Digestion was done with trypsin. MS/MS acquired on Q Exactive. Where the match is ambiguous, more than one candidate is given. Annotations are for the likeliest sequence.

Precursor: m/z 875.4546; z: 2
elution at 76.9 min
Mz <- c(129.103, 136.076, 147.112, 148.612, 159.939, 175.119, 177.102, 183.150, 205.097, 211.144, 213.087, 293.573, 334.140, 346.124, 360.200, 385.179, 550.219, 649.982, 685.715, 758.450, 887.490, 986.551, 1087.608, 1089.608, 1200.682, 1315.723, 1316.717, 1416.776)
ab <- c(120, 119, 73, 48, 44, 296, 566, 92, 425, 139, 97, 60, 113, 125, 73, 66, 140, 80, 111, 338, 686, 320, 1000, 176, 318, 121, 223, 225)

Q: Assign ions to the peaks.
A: 175.12 (y1), 177.10 (a2), 205.10 (b2), 334.14 (b3), 346.12 (int(ETD)), 550.22 (b5), 758.45 (y6), 887.49 (y7), 986.55 (y8), 1087.61 (y9), 1200.68 (y10), 1315.72 (y11), 1416.78 (y12)

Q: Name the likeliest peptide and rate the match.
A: GFETDITVEVNEIKR - 0.99

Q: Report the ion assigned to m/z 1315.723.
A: m/z 1315.723 is assigned as y11, that is, the last 11 residues (DITVEVNEIKR), charge 1+.